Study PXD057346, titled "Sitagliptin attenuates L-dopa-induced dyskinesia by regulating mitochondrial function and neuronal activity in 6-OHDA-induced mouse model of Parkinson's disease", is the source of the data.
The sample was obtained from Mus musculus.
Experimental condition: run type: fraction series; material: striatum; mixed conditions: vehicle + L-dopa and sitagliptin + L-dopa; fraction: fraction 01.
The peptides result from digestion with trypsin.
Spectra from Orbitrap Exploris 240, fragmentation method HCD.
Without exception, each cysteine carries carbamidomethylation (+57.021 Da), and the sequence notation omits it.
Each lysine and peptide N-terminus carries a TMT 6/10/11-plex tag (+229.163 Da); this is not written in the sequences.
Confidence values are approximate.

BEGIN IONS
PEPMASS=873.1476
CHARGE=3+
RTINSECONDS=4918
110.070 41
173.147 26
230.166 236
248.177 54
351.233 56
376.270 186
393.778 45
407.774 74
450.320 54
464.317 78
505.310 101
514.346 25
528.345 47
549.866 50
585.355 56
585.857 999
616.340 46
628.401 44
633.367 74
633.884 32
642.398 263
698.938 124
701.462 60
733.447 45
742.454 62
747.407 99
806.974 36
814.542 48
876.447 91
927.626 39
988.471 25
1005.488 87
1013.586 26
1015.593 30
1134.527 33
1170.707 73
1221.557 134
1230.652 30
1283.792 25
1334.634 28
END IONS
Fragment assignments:
376.27  y1
505.31  y2
633.37  y3
747.41  y4
876.45  y5
1005.49  y6
1134.53  y7
1221.56  y8
1334.63  y9
701.46  b2
351.23  b2^2
814.54  b3
407.77  b3^2
927.63  b4
464.32  b4^2
528.35  b5^2
1170.71  b6
585.86  b6^2
1283.79  b7
642.40  b7^2
698.94  b8^2
742.45  b9^2
806.97  b10^2
616.34  y3-NH3
988.47  y6-NH3
633.88  b7-NH3^2
733.45  b9-H2O^2
230.17  tag ion
Possible peptides:
* NKLLQDLLSEEENQEK (very high)
Mods: only the fixed ones
Calculated monoisotopic mass: 2616.4579 Da
Precursor mass error: -14.1 ppm
Protein's organism: Mus musculus